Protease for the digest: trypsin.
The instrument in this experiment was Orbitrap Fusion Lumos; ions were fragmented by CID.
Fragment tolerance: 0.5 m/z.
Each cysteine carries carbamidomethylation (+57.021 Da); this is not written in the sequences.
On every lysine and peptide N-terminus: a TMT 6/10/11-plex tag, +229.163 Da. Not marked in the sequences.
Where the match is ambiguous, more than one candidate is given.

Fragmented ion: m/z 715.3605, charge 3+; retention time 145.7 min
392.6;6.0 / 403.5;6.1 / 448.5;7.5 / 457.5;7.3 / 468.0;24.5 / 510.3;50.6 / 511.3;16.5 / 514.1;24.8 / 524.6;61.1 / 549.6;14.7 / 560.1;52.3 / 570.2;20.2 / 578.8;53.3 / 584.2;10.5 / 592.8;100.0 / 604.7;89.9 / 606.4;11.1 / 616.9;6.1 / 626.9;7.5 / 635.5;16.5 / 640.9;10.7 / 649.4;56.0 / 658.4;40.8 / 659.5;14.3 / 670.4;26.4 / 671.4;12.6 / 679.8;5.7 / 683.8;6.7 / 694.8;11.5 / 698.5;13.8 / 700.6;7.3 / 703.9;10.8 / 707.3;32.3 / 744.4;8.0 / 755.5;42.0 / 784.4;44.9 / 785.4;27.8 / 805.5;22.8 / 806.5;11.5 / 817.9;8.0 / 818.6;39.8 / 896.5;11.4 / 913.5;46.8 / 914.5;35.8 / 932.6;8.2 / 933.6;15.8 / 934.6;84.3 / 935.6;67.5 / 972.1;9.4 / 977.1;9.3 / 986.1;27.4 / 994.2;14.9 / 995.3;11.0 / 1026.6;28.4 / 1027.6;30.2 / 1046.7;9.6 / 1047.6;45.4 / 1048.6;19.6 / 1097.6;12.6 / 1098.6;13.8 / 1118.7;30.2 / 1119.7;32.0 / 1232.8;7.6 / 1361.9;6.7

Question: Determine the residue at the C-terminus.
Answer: Arginine, symbol R.

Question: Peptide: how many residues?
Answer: It contains 16 residues.

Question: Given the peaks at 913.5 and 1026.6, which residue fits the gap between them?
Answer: The difference is 113.1, which corresponds to leucine or isoleucine (L/I), residue mass 113.1.

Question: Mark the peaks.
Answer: y4 510.3; y5 +C 670.4; y6 +N 784.4; y7 +E 913.5; y7^2 457.5; y8 +L 1026.6; y8^2 514.1; y9 +A 1097.6; y9^2 549.6; y12^2 +FEL 744.4; b4 658.4; b5 +F 805.5; b5^2 403.5; b6 +E 934.6; b6^2 468.0; b7 +L 1047.6; b8 +A 1118.7; b8^2 560.1; b12^2 817.9; y7-NH3 896.5; y4+i 511.3; b4+i 659.5; y5+i 671.4; y6+i 785.4; b5+i 806.5; b7+i 1048.6

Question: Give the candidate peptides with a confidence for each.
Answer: AIEDFELALENCPTHR (0.99)

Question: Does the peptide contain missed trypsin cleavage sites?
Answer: No missed cleavages.

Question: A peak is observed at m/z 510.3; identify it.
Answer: You are looking at y4 at m/z 510.3, which corresponds to the last 4 residues (PTHR), charge 1+.